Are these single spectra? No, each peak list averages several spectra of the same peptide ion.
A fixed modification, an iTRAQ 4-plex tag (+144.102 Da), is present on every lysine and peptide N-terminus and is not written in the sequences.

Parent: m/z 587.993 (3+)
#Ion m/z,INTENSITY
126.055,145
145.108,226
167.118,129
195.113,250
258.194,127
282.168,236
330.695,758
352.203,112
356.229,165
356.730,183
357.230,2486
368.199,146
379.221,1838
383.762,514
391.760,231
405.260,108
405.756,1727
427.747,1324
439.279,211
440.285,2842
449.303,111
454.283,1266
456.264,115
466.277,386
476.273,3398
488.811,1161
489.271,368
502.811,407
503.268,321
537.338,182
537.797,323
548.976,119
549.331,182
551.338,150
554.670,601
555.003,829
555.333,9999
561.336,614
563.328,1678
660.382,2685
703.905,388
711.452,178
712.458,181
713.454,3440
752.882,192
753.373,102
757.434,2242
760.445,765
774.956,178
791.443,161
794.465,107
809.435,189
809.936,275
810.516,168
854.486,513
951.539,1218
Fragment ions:
145.108	cleaved tag
167.118	int. PP-CO
195.113	int. PP
258.194	b1
282.168	y5^2+
330.695	y6^2+
357.230	b5-H3PO4^2+
379.221	y7^2+
405.756	b6-H3PO4^2+
427.747	y8^2+
454.283	b7-H3PO4^2+
466.277	y4
476.273	y9^2+
502.811	b8-H3PO4^2+
503.268	b7^2+
551.338	b9-H3PO4^2+
555.333	parent-H3PO4^3+
563.328	y5
660.382	y6
703.905	y13-H3PO4^2+
713.454	b5-H3PO4
757.434	y7
854.486	y8
951.539	y9
Peptide candidates: {"IGGKS[Phospho]PPPPPPPPR": "almost certain"}
Elemental formula: C73[13C]6H129N20[15N]2O21P
Order not fixed by the main ion series: G2-S5, P11-R14

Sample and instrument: The biological source of the sample is Mus musculus. Fragmentation was carried out by HCD.